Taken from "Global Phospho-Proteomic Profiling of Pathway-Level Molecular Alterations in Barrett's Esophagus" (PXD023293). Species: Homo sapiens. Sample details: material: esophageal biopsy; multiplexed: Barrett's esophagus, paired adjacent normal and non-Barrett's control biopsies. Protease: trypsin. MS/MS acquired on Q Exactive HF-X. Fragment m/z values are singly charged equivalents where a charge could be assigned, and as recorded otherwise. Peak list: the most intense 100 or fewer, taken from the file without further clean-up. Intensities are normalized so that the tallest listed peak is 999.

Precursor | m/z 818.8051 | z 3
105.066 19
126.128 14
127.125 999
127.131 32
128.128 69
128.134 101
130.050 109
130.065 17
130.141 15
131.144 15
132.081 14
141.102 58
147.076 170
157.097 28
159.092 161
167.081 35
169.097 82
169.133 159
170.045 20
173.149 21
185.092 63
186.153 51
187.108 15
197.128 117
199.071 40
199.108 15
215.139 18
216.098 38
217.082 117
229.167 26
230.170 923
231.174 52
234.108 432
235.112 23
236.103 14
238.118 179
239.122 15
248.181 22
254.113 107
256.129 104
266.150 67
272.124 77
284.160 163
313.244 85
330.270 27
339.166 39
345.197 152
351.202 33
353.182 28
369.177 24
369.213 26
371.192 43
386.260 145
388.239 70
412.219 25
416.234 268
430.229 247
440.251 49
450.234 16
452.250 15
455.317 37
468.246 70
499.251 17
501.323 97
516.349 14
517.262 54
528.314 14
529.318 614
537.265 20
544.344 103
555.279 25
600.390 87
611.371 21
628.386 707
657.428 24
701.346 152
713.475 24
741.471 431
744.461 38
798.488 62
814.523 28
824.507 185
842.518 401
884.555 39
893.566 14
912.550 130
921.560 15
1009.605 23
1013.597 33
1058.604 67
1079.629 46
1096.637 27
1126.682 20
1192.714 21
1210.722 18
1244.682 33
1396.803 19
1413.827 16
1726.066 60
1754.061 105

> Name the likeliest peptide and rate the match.
(tmt)-DALVLTPASLWK(tmt)PSSPVSQ
ID confidence: 99%

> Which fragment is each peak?
reporter (126.128); reporter (127.125); reporter (127.131); reporter (128.128); reporter (128.134); reporter (130.141); reporter (131.144); int(PA-CO) (141.102); y1 (147.076); int(PS-CO) (157.097); imm(W) (159.092); int(PS-H2O) (167.081); int(PA) (169.097); int(PV-CO) (169.133); int(PS) (185.092); int(VS) (187.108); int(PV) (197.128); int(TP) (199.108); int(LT) (215.139); y2-H2O (216.098); y2-NH3 (217.082); intact tag (230.170); intact tag iso1 (231.174); y2 (234.108); y2 iso1 (235.112); int(PAS-H2O) (238.118); int(PAS-H2O) iso1 (239.122); int(PSS-H2O) (254.113); int(PAS) (256.129); int(SPV-H2O) (266.150); int(PSS) (272.124); int(SPV) (284.160); b1 (345.197); int(PSSP) (369.177); int(PASL) (369.213); int(SSPV) (371.192); a2 (388.239); y4-H2O (412.219); b2 (416.234); y4 (430.229); int(K(tmt)P) (455.317); int(PSSPV) (468.246); y5-H2O (499.251); a3 (501.323); int(WK(tmt)-CO) (516.349); y5 (517.262); b3 (529.318); int(WK(tmt)) (544.344); int(PSSPVS) (555.279); a4 (600.390); b4 (628.386); int(LWK(tmt)) (657.428); y7 (701.346); a5 (713.475); b5 (741.471); int(SLWK(tmt)) (744.461); a6 (814.523); b6-H2O (824.507); b6 (842.518); int(PASLWK(tmt)) (912.550); b7-H2O (921.560); y8 (1058.604); b9-H2O (1079.629); b10-H2O (1192.714); b10 (1210.722); y9 (1244.682); b11 (1396.803); a12 (1726.066); b12 (1754.061)

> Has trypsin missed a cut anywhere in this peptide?
Zero.

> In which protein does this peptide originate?
BPI fold-containing family B member 1 (BPIFB1, Q8TDL5), residues 466 to 484.

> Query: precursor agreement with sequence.
Theoretical m/z = 818.8051, thus error = 0.0 ppm.